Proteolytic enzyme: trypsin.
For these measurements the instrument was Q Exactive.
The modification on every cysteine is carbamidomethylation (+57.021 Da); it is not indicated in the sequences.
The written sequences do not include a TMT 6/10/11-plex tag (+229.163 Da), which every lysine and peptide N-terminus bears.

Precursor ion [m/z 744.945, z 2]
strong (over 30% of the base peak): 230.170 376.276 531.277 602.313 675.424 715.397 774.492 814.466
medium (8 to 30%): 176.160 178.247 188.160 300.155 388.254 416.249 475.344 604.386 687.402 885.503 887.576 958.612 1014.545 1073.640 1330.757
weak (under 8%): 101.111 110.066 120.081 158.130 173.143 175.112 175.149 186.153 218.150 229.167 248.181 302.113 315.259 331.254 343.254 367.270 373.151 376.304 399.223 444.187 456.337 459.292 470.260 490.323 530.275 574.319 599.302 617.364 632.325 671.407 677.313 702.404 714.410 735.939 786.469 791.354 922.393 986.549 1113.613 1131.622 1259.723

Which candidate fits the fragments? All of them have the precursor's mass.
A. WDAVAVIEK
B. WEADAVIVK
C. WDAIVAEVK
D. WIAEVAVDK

WDAIVAEVK, option C. Compare the matched b and y ions: 8 for A, 6 for B, 16 for C and 4 for D.

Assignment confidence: confident, 99%
Identified fragments: 230.170: cleaved tag | 531.277: b2 | 715.397: b4 | 602.313: b3 | 376.276: y1 | 675.424: y4 | 814.466: b5 | 774.492: y5 | 1014.545: b7 | 475.344: y2 | 885.503: b6 | 958.612: y7 | 604.386: y3 | 687.402: a4 | 416.249: b1 | 1073.640: y8 | 388.254: a1 | 887.576: y6 | 300.155: int. DAI | 574.319: a3 | 1113.613: b8 | 735.939: parent-H2O++ | 986.549: a7 | 786.469: a5 | 399.223: int. DAIV